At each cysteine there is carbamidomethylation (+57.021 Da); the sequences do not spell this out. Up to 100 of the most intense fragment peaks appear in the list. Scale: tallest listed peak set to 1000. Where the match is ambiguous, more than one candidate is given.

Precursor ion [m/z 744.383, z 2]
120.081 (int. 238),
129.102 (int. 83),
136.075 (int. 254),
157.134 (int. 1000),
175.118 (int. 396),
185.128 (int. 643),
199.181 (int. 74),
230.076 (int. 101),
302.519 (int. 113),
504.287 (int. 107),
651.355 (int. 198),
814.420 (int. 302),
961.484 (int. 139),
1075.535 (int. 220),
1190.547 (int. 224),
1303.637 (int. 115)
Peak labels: 175.118 -> y1 +R, 504.287 -> y4 +NSK, 651.355 -> y5 +F, 814.420 -> y6 +Y, 961.484 -> y7 +F, 1075.535 -> y8 +N, 1190.547 -> y9 +D, 1303.637 -> y10 +L, 185.128 -> b2 +AL, 157.134 -> a2, 230.076 -> internal DN, 120.081 -> immonium F, 136.075 -> immonium Y
Interpretation: ALLDNFYFNSKR
Confidence in the match: 99%
Modifications: none
Chemical formula: C69H102N18O19
Share of listed intensity explained: 94%
Bond coverage: 8 of 11
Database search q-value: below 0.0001
From protein: DNA-directed RNA polymerase subunit beta (rpoB, A0A4Y3QKB9)
Location: 282-293
Order taken from the database: A1-L2, N9-K11

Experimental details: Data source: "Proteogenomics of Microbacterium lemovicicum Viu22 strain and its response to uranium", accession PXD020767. Sample species: Microbacterium sp. LEw-1055. Shotgun proteomics of the bacterium Microbacterium lemovicicum Viu22 exposed to 10 µM uranyl nitrate versus an untreated control, sampled at 30 min, 4 h and 24 h. Proteins were identified against a database derived from the strain's complete genome. Sample details: strain: Viu22. The proteins underwent trypsin digestion. Instrument: Q Exactive HF.